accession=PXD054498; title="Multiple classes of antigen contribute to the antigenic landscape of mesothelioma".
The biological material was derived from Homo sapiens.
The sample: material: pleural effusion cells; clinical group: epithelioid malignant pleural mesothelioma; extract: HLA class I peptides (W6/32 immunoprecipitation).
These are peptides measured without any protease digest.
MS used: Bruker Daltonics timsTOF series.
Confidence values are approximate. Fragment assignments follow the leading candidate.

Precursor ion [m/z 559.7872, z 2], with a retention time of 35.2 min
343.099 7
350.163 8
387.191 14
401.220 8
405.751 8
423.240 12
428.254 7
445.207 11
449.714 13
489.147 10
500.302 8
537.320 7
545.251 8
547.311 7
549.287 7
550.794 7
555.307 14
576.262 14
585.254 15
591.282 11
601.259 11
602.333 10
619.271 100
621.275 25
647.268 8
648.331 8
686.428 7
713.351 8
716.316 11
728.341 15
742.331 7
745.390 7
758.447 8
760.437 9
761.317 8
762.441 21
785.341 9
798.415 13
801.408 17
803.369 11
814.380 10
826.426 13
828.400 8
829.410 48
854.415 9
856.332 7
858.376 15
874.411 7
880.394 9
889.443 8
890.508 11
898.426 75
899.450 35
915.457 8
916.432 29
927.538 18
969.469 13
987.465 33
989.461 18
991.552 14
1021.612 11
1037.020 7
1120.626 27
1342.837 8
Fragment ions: 449.714 [b8-H2O 2+] | 500.302 [y5] | 550.794 [p-H2O 2+] | 591.282 [a5] | 601.259 [b5-H2O] | 619.271 [b5] | 716.316 [b6] | 801.408 [a7] | 829.410 [b7] | 898.426 [b8-H2O] | 916.432 [b8] | 969.469 [b9-H2O] | 987.465 [b9]
Candidate: KEMETPLSAL, very high
PTMs: none; Chemical formula: C48H83N11O17S; Theoretical neutral mass: 1117.5689 Da; Bond coverage: 5 of 9; Residues the ladder does not order: K1-T5